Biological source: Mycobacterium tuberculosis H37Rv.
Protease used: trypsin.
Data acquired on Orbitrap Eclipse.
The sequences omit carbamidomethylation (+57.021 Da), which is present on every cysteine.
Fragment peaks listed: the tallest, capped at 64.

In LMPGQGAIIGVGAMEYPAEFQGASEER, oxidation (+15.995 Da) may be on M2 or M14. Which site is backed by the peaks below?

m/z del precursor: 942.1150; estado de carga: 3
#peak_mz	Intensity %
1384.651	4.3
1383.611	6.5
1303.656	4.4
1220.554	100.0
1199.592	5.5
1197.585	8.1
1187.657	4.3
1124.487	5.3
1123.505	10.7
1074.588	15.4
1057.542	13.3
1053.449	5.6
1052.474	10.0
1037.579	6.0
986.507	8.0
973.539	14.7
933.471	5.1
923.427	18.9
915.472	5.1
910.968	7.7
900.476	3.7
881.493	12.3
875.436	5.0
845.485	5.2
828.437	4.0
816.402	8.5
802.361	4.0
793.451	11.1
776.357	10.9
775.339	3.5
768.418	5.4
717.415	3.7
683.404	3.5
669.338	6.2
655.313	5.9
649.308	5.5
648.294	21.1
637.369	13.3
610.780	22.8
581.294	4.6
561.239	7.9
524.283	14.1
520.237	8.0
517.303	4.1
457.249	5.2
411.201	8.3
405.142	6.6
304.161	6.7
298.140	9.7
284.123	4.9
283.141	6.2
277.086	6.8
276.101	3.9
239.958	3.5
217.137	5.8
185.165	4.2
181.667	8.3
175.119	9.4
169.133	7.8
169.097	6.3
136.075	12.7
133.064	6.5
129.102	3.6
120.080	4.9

The evidence from b9 at 881.493 and b11 at 1037.579 fits M14 and not M2. The peptide is LMPGQGAIIGVGAM[Oxidation]EYPAEFQGASEER; the site is M14.

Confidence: 99%
Marked peaks: 120.080 Imm-F; 136.075 Imm-Y; 169.097 internal-PA; 175.119 y1; 217.137 a2; 276.101 internal-GAM[Oxidation]; 277.086 internal-M[Oxidation]E; 283.141 internal-PGQ; 298.140 internal-PAE; 304.161 y2; 405.142 internal-GAM[Oxidation]E; 411.201 internal-PGQGA; 520.237 y4; 524.283 internal-PGQGAI; 610.780 y11²⁺; 648.294 y6; 776.357 y7; 881.493 b9; 923.427 y8; 1037.579 b11; 1052.474 y9; 1123.505 y10; 1220.554 y11; 1383.611 y12